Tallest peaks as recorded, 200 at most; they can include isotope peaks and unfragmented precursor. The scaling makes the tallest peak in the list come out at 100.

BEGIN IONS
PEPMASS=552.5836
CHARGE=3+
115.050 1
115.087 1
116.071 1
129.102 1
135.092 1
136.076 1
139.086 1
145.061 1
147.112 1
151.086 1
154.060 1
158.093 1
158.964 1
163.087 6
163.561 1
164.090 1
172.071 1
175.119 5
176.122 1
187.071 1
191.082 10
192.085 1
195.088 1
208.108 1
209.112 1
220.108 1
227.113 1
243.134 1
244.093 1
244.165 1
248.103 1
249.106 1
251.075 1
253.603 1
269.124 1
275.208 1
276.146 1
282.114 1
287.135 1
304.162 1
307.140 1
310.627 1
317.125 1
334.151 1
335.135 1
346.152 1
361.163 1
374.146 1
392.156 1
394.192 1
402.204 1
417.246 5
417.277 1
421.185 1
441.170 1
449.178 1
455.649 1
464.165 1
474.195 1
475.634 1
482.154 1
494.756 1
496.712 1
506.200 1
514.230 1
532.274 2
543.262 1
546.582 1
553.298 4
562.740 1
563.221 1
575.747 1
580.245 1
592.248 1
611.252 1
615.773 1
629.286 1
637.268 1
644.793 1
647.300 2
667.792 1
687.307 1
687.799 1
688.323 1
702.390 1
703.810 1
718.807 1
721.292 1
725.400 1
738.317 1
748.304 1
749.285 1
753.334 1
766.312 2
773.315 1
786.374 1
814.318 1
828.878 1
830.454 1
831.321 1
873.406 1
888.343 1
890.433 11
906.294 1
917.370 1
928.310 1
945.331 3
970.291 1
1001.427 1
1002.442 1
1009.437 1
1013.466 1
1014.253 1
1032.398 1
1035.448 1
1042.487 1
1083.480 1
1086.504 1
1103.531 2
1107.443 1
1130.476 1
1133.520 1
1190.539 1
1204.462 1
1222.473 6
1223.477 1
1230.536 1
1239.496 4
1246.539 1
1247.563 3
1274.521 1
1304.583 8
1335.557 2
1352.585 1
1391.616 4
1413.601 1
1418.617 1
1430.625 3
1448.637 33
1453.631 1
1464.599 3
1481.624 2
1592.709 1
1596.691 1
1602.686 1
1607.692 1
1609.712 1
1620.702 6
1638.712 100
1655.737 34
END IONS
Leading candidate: unassigned
Precursor neutral mass: 1654.729 Da

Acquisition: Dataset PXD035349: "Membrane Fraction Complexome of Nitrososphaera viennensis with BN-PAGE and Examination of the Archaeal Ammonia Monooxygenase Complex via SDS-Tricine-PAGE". Organism: Nitrososphaera viennensis EN76. Sample details: strain: EN76; material: membrane fraction; medium: freshwater medium with ammonium chloride and pyruvate; setting: continuous bioreactor culture; extract: n-dodecyl-beta-D-maltoside solubilised membrane proteins, gel bands. Proteins were digested with trypsin. Instrument for these spectra: Q Exactive HF. Fragment peaks have been charge-reduced to 1+ wherever their charge could be determined.